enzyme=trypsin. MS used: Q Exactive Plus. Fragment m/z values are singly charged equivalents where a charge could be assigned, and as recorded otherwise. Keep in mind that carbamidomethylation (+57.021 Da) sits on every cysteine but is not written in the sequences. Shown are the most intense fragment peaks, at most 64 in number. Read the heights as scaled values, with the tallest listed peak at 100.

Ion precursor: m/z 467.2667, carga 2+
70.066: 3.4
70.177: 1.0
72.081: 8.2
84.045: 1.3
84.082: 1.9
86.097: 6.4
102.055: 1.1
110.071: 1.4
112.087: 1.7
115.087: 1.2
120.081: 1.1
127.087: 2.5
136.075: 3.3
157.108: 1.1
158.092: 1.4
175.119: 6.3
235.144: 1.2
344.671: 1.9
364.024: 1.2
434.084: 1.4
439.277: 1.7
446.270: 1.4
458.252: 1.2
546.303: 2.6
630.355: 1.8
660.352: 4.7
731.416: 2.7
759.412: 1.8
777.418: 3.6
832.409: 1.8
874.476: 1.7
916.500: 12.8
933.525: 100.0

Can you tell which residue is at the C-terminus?
R (arginine).

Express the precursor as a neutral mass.
932.519 Da, where the mass equals 2 times (m/z − 1.00728).

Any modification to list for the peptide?
No, there is none to report.

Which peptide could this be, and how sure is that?
RFLENVR (95%)

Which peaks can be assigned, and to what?
parent = 933.525, immonium V = 72.081, immonium L/I = 86.097, y1 = 175.119, y6 = 777.418, a6 = 731.416, b4 = 546.303, b6 = 759.412, y5 = 630.355, immonium R-NH3 = 112.087, y1-NH3 = 158.092, immonium E-H2O = 84.045, immonium F = 120.081, immonium E = 102.055, y1-H2O = 157.108

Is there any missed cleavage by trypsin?
Yes, 1: after R1.

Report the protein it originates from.
Cystathionine gamma-synthase (GNQ48_07915, A0A509J8D5), residues 324 to 330 (shared; other genes: 7).

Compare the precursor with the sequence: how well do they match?
That is an error of -0.4 ppm, since the calculated m/z is 467.2669.